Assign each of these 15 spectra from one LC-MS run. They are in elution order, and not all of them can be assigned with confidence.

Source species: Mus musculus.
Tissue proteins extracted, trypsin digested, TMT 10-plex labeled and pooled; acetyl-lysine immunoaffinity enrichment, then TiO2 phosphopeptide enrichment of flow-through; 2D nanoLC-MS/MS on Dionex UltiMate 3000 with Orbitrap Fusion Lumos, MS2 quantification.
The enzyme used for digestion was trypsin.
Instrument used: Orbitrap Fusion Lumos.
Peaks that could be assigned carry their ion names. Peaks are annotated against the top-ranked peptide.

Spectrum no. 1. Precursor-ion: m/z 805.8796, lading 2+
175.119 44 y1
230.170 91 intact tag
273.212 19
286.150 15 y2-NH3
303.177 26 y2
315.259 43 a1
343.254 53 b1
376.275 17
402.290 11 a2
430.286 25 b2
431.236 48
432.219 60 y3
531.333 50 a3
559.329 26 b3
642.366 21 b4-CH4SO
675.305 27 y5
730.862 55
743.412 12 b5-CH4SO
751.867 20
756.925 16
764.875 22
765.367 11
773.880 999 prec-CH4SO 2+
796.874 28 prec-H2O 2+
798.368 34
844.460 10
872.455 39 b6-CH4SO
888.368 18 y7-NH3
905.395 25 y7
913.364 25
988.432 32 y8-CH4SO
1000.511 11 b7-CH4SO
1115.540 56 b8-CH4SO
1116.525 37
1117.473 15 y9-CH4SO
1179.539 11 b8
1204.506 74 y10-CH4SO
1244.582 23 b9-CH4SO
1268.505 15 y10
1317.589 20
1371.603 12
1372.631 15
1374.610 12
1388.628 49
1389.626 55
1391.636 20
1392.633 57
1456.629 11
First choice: [TMT6plex]-LSEM[Oxidation]TEQDQ[Deamidated]QR
Conf.: 0.95
Intensity explained: 77%
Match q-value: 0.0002
Protein match: Creatine kinase S-type, mitochondrial (Ckmt2, Q6P8J7)
Observed mass: 1609.745 Da
Stretches of unproven order: T5-E6, Q7-D8

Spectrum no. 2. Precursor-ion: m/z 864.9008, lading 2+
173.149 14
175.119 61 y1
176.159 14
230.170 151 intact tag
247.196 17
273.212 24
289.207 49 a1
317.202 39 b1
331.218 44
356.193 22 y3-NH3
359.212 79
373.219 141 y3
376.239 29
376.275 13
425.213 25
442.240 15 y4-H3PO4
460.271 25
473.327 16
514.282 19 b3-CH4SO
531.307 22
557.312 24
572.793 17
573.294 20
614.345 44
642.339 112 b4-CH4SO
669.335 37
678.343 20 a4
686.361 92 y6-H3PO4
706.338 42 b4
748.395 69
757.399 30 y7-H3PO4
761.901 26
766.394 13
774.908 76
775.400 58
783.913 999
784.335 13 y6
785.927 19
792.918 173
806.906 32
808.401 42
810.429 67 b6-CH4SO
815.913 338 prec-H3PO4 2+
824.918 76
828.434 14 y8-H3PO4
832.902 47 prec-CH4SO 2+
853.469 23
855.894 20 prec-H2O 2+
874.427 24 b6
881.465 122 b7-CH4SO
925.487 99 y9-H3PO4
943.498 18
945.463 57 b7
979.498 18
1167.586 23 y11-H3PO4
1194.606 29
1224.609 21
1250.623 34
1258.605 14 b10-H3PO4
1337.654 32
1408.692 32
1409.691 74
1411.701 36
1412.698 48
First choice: [TMT6plex]-SM[Oxidation]NQPAAPFS[Phospho]PTR
Conf.: 0.99
Intensity explained: 40%
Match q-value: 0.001
Protein match: Synaptopodin-2 (Synpo2, Q91YE8)
Observed mass: 1727.787 Da
Cleavage: one end was not made by the enzyme
Stretches of unproven order: M2-Q4, P5-A6, P8-S10, P11-T12

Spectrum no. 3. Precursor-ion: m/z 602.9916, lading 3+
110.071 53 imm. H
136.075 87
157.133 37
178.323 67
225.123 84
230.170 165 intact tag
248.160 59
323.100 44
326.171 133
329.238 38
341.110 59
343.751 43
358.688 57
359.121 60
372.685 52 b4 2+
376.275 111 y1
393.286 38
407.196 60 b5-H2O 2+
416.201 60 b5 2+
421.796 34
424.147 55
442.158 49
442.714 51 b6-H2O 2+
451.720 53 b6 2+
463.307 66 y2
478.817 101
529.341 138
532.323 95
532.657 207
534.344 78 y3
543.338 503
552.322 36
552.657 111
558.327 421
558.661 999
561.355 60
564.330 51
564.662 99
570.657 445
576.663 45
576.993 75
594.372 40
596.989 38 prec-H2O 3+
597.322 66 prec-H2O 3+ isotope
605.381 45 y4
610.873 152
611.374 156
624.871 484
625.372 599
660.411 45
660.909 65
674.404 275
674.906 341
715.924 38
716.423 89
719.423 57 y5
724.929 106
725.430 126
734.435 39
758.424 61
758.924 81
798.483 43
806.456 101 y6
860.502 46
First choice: [TMT6plex]-S[Phospho]LPHSAVSNAASK[TMT6plex]
Conf.: 0.45
Could also be: [TMT6plex]-SLPHS[Phospho]AVSNAASK[TMT6plex] (confidence 0.35)
Observed mass: 1805.953 Da

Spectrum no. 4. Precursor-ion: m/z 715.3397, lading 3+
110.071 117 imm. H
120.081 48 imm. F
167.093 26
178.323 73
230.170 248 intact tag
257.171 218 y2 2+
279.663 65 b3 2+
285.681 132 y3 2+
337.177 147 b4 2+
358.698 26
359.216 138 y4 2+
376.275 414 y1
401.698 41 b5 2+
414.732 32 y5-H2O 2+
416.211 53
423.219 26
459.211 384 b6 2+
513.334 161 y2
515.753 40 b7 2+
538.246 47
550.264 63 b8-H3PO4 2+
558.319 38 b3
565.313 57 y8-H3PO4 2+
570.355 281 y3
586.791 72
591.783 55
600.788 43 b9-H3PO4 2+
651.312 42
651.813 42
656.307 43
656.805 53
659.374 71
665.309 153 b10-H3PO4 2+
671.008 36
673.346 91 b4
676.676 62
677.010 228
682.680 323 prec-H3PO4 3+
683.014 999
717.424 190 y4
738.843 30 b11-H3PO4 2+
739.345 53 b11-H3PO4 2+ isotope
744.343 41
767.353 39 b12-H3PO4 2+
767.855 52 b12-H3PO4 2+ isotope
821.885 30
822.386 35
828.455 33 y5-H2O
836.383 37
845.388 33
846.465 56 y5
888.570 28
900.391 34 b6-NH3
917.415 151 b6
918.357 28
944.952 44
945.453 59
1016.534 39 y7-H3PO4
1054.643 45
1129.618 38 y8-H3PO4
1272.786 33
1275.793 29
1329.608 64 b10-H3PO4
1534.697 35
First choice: [TMT6plex]-RGDDEDIS[Phospho]TEFGHK[TMT6plex]
Conf.: 0.95
Could also be: [TMT6plex]-RGDDEDIST[Phospho]EFGHK[TMT6plex] (confidence 0.05)
Intensity explained: 62%
Protein match: Histidine-rich calcium-binding protein (Hrc, Q9WVE4)
Observed mass: 2142.997 Da
Cleavage: one end was not made by the enzyme
Stretches of unproven order: R1-D3, S8-T9

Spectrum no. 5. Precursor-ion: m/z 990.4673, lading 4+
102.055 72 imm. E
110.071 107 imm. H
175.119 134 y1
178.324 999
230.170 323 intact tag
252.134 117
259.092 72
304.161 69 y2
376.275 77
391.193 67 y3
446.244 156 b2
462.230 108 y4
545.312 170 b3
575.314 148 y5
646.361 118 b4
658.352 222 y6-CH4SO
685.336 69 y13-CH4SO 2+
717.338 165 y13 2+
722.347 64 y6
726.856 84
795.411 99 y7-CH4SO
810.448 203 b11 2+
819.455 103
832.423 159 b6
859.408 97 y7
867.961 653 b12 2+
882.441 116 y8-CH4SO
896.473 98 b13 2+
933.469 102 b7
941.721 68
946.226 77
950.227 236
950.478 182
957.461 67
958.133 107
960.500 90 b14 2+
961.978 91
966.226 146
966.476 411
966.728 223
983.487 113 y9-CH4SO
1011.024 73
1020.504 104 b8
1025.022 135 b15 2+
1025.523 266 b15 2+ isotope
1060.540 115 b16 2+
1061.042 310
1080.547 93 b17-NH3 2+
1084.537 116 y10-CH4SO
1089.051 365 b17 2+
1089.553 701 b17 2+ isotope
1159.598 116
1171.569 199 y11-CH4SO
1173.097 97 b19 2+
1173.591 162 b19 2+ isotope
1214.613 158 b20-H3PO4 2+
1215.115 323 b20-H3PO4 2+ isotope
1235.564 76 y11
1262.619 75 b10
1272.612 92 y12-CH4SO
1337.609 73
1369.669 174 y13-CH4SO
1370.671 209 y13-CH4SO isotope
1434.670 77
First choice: [TMT6plex]-SEVTGETSLEK[TMT6plex]N[Deamidated]GQEAGPAT[Phospho]PTSTTSHM[Oxidation]LASER
Conf.: 0.90
Intensity explained: 66%
Observed mass: 3957.840 Da
Stretches of unproven order: S1-E2, G5-E6, L9-E10, P18-A19, P21-T22, S23-S26

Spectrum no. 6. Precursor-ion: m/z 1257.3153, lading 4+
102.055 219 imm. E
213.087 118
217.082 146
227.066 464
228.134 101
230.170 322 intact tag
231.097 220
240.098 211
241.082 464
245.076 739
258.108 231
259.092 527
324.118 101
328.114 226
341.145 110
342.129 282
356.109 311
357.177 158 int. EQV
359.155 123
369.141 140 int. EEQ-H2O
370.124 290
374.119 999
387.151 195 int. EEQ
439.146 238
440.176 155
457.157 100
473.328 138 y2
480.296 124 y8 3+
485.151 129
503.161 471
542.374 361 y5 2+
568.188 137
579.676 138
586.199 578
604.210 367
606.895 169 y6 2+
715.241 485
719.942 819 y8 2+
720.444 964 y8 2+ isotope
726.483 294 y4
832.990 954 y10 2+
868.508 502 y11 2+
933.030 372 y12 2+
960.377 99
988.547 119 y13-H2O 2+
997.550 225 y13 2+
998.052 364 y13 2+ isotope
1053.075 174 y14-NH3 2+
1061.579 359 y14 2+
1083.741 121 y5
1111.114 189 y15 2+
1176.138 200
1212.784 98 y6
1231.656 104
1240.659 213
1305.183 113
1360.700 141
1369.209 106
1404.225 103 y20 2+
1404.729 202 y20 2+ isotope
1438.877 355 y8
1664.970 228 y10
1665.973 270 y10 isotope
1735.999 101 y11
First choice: [TMT6plex]-EET[Phospho]EQVEEQYEEEEEAQEEEVQEEAPEPEEK[TMT6plex]PRPK[TMT6plex]
Conf.: 0.50
Could also be: [TMT6plex]-EETEQVEEQY[Phospho]EEEEEAQEEEVQEEAPEPEEK[TMT6plex]PRPK[TMT6plex] (confidence 0.40)
Protein match: Isoform B1e16 of Troponin T, fast skeletal muscle (Tnnt3, Q9QZ47-7)
Observed mass: 5025.232 Da

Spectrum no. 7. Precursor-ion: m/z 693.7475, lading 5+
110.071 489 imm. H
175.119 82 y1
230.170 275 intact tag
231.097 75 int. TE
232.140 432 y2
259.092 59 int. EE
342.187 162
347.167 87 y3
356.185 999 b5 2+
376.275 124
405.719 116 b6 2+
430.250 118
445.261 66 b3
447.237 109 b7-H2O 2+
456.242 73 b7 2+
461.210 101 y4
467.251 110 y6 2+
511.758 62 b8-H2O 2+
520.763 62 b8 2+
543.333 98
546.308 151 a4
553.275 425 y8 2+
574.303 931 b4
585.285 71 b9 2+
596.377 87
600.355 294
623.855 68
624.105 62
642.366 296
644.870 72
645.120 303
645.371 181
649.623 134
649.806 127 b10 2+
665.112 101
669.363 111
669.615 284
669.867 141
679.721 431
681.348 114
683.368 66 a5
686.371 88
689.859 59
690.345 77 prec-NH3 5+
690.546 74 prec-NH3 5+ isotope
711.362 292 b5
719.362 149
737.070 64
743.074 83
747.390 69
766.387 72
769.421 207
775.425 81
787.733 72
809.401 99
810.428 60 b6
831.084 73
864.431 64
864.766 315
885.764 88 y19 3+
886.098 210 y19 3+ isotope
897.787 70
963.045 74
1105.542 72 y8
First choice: [TMT6plex]-ASGEHVTEEEIESLM[Oxidation]K[TMT6plex]DGDK[TMT6plex]N[Deamidated]NDGR
Conf.: 0.85
Could also be: [TMT6plex]-ASGEHVTEEEIESLM[Oxidation]K[TMT6plex]DGDK[TMT6plex]NN[Deamidated]DGR (confidence 0.15)
Intensity explained: 55%
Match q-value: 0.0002
Protein match: Troponin C, skeletal muscle (Tnnc2, P20801)
Observed mass: 3463.701 Da
Stretches of unproven order: A1-G3, I11-D17, G18-D19, K20-N21

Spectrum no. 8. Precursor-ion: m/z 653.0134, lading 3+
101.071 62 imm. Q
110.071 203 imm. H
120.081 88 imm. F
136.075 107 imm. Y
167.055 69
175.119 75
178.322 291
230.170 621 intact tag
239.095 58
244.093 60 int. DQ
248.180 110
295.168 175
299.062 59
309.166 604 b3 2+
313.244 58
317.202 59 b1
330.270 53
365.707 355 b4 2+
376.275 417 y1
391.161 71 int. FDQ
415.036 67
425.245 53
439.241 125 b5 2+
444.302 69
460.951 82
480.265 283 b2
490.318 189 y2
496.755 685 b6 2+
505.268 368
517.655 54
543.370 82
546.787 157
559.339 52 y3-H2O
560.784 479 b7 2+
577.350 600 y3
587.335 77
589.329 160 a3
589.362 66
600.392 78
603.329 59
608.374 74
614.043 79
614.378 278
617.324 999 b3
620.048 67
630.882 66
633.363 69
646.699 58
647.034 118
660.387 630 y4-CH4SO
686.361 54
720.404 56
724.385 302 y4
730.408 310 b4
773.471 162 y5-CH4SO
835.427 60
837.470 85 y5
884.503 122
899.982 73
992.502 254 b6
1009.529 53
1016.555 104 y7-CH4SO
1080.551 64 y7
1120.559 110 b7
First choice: [TMT6plex]-SYHIFDQIM[Oxidation]SNK[TMT6plex]
Conf.: 0.75
Observed mass: 1956.018 Da

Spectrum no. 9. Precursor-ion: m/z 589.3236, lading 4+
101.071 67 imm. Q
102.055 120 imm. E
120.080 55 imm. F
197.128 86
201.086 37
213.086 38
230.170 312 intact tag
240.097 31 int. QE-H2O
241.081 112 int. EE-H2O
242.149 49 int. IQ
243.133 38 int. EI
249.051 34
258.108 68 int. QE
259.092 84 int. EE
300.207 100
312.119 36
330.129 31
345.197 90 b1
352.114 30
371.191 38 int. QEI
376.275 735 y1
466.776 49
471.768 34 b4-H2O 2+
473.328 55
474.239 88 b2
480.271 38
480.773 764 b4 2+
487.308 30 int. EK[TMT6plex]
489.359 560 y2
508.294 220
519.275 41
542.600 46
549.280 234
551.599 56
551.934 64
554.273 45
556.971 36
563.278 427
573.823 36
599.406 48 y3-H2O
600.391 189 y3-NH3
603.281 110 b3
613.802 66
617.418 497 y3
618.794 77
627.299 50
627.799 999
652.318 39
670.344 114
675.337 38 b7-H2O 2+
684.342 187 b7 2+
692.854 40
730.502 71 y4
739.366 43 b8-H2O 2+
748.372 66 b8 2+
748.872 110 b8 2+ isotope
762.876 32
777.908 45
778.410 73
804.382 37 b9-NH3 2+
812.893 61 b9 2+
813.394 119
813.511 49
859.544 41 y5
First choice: [TMT6plex]-DEEK[TMT6plex]MEFQEIQLK[TMT6plex]
Conf.: 0.75
Observed mass: 2353.265 Da

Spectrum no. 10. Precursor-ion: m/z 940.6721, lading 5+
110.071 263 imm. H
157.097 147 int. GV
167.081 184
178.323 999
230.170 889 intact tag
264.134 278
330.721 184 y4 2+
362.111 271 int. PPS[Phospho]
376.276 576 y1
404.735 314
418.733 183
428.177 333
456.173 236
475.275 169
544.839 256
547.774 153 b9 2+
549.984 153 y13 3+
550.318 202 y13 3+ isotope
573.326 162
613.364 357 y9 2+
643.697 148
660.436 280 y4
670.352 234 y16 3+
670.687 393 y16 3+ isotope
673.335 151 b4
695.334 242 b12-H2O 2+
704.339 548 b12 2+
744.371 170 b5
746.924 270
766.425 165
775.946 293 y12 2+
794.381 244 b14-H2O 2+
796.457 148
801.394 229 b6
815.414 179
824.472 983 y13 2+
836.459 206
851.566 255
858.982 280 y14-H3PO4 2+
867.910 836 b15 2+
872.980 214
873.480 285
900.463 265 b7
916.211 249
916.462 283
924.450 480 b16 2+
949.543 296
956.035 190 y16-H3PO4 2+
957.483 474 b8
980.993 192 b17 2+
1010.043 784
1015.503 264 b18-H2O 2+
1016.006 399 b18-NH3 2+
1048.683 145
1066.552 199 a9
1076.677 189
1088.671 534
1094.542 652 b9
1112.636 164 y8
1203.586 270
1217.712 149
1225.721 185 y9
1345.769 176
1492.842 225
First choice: [TMT6plex]-AENEAGVGHPSEPTEILSIEDPTSPPS[Phospho]PPLDLHVTDAGRK[TMT6plex] picked at isotope +1
Conf.: 0.85
Intensity explained: 58%
Protein match: Titin (Ttn, A2ASS6)
Observed mass: 4698.324 Da (M+1 peak)
Stretches of unproven order: A1-E4, P10-E12, P13-E15, S18-S24, P25-S27, P29-D31, H33-D36, A37-R39

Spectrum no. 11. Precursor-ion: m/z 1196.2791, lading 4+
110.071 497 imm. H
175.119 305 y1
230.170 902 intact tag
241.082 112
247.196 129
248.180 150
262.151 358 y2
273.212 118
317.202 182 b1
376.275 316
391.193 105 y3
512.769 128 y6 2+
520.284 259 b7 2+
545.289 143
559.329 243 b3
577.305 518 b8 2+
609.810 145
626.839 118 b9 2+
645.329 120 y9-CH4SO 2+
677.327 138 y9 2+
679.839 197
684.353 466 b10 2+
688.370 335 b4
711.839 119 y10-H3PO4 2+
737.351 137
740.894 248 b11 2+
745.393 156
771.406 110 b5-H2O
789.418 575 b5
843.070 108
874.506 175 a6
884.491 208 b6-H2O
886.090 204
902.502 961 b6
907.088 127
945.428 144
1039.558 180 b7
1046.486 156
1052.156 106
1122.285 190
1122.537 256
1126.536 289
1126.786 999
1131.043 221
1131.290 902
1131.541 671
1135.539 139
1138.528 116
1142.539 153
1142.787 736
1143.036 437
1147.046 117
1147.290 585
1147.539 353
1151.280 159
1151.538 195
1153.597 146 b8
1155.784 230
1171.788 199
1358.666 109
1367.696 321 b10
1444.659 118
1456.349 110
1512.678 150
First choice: [TMT6plex]-SLEETLHNVDLSS[Phospho]DDELPRDEEALEDS[Phospho]AEEK[TMT6plex]M[Oxidation]EESR picked at isotope +1
Conf.: 0.55
Could also be: [TMT6plex]-SLEETLHNVDLS[Phospho]SDDELPRDEEALEDS[Phospho]AEEK[TMT6plex]M[Oxidation]EESR picked at isotope +1 (confidence 0.35)
Protein match: Caveolae-associated protein 2 (Cavin2, Q63918)
Observed mass: 4781.087 Da (M+1 peak)

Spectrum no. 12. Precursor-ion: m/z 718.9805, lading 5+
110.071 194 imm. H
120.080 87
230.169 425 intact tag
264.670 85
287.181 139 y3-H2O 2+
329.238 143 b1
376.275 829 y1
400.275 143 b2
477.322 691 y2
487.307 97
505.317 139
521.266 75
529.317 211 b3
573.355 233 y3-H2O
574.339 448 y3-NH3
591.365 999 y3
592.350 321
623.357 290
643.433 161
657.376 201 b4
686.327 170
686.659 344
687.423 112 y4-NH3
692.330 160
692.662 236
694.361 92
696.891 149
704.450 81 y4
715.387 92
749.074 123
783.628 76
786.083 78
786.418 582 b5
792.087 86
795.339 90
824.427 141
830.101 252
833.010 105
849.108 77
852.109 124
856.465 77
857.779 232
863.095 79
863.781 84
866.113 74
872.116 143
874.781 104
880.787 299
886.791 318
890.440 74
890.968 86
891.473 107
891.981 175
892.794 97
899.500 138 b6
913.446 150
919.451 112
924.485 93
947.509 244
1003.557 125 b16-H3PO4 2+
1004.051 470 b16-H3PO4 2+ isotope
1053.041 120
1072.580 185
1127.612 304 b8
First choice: [TMT6plex]-VAEQELLDAS[Phospho]ERVQLLHTQNTSLINTK[TMT6plex] picked at isotope +2
Conf.: 0.50
Could also be: [TMT6plex]-VAEQELLDASERVQLLHT[Phospho]QN[Deamidated]TSLINTK[TMT6plex] picked at isotope +1 (confidence 0.15); [TMT6plex]-VAEQELLDASERVQLLHTQNTS[Phospho]LINTK[TMT6plex] picked at isotope +2 (confidence 0.05); [TMT6plex]-VAEQELLDASERVQLLHT[Phospho]QNTSLINTK[TMT6plex] picked at isotope +2 (confidence 0.05)
Observed mass: 3589.866 Da (M+2 peak)

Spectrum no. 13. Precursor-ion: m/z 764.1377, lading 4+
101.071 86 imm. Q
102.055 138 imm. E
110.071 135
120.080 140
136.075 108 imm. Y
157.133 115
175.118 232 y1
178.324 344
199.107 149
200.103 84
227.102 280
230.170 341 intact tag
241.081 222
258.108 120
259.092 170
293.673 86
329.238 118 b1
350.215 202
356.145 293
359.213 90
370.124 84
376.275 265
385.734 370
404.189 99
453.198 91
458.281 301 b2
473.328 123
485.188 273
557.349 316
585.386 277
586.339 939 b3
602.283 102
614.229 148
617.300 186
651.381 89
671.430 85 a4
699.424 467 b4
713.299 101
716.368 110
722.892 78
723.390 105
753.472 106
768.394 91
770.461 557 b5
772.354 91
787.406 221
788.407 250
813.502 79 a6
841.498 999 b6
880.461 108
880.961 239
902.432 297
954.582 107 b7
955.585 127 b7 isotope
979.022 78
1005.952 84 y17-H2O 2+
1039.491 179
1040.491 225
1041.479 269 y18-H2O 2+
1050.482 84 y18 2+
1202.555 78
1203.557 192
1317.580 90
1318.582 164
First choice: [TMT6plex]-VEQIAAIAQELNELDYYDSP[Oxidation]SVNAR
Conf.: 0.30
Observed mass: 3052.522 Da

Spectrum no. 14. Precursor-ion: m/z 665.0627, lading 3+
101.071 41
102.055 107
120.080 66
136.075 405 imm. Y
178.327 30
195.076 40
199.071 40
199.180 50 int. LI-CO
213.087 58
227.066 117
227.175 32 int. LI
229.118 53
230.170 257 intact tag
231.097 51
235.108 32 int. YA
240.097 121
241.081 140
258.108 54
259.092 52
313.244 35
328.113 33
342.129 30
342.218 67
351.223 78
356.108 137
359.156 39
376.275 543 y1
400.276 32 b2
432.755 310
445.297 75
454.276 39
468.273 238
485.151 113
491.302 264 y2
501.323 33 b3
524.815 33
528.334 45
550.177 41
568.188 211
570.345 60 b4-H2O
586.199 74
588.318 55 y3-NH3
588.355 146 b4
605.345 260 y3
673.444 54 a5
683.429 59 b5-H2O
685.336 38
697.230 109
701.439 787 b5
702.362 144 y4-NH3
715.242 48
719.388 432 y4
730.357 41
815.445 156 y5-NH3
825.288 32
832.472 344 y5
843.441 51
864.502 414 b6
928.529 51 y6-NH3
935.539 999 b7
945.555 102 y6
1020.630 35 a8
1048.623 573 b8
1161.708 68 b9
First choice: [TMT6plex]-GLTSLYALILNNN[Deamidated]K[TMT6plex]
Conf.: 0.99
Intensity explained: 69%
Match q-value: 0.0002
Protein match: Asporin (Aspn, Q99MQ4)
Observed mass: 1992.166 Da
Stretches of unproven order: G1-L2

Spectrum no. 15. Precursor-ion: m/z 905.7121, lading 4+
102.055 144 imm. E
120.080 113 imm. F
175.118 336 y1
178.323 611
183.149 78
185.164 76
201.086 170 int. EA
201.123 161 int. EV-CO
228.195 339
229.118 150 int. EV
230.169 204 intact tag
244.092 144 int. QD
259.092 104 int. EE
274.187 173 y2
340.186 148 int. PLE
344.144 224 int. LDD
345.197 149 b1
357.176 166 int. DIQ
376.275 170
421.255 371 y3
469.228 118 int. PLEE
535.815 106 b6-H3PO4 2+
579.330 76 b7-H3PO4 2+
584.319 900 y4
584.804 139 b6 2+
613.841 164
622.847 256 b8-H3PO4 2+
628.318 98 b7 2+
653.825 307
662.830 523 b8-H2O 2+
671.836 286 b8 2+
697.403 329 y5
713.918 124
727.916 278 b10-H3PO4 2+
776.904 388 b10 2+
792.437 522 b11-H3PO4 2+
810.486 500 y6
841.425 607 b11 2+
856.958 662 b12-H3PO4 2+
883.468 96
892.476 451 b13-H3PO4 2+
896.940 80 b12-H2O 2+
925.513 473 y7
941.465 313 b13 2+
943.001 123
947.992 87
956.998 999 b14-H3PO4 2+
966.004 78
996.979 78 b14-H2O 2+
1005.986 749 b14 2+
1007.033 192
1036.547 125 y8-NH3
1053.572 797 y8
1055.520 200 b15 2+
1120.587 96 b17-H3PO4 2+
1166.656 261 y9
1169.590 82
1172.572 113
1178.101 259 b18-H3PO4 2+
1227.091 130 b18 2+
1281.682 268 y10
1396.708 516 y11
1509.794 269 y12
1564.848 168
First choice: [TMT6plex]-DLGS[Phospho]K[TMT6plex]ESSPLEEAEVLDDIQDLIYFVR picked at isotope +1
Conf.: 0.98
Intensity explained: 84%
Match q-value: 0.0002
Protein match: Transport and Golgi organization protein 1 homolog (Mia3, Q8BI84)
Observed mass: 3618.819 Da (M+1 peak)
Stretches of unproven order: L2-E6, P9-L10, E12-A13